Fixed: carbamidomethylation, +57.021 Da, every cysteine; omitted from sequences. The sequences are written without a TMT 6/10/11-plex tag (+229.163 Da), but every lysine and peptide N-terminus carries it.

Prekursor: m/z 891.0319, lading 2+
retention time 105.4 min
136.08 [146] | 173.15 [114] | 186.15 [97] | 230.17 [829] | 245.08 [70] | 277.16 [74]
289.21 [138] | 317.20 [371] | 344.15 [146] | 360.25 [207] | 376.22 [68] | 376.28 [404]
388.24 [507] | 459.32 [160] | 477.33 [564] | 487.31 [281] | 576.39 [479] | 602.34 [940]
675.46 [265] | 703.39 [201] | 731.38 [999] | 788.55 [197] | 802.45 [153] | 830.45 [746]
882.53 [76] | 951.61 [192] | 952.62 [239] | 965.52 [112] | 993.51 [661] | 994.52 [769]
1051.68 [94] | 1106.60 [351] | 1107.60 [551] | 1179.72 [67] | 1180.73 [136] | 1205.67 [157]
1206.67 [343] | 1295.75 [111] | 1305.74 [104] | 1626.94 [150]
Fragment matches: 376.28 [y1 +K], 477.33 [y2 +T], 576.39 [y3 +V], 675.46 [y4 +V], 788.55 [y5 +L], 951.61 [y6 +Y], 1179.72 [y8 +EV], 317.20 [b1 +S], 388.24 [b2 +A], 487.31 [b3 +V], 602.34 [b4 +D], 731.38 [b5 +E], 830.45 [b6 +V], 993.51 [b7 +Y], 1106.60 [b8 +L], 1205.67 [b9 +V], 289.21 [a1], 360.25 [a2], 459.32 [a3], 703.39 [a5], 802.45 [a6], 965.52 [a7], 245.08 [internal DE], 277.16 [internal YL], 344.15 [internal VDE], 376.22 [internal VYL], 136.08 [Y immonium], 230.17 [cleaved tag], 994.52 [b7 13C]
ID: SAVDEVYLVVTK
Estimated confidence: almost certain, 99%
Mods: only the fixed ones; Theoretical neutral mass: 1780.0388 Da; Intensity explained: 84%; Cleavages seen: 11 of 11; Organism: Desulfitobacterium hafniense; Precursor neutral mass: 1780.049 Da; Order not fixed by the main ion series: none

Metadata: Organism(s): Desulfitobacterium hafniense DCB-2. The protein sample was treated with trypsin for digestion. Setup: Orbitrap Fusion Lumos, HCD.